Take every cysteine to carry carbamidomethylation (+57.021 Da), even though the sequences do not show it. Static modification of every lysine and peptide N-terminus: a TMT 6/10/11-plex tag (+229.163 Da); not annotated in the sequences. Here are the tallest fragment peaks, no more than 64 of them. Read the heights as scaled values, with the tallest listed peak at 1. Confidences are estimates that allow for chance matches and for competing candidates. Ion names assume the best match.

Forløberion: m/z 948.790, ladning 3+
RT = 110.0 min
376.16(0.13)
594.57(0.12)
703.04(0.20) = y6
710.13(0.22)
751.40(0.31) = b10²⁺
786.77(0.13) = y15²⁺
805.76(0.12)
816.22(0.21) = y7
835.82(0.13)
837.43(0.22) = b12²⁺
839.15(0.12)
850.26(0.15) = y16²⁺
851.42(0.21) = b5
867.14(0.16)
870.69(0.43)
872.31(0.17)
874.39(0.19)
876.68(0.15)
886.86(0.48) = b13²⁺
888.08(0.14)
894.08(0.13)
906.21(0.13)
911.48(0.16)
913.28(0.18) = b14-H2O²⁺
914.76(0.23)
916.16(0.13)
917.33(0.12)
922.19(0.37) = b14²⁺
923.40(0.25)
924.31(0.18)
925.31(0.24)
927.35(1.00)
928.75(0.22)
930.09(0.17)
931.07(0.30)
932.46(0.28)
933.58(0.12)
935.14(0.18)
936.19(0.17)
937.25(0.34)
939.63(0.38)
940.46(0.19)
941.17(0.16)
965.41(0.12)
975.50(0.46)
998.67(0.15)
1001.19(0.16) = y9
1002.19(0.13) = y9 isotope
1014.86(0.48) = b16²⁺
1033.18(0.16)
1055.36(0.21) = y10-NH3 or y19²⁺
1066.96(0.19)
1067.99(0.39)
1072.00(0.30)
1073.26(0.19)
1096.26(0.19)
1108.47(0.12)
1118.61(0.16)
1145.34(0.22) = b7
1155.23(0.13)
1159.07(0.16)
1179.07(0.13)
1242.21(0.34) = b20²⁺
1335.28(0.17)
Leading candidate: IYDDDFFQN(+0.98)LDGVANALDNIDAR (confidence 60%); or IYDDDFFQ(+0.98)NLDGVANALDNIDAR (confidence 5%); or anything else (confidence 35%)
Too few site-determining ions to place the modification firmly.
Observed mass: 2843.348 Da

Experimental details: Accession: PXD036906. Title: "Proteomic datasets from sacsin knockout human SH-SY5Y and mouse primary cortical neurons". The sample was obtained from Mus musculus. enzyme=trypsin. The method of fragmentation was CID. Fragment m/z values are accurate only to about 0.5.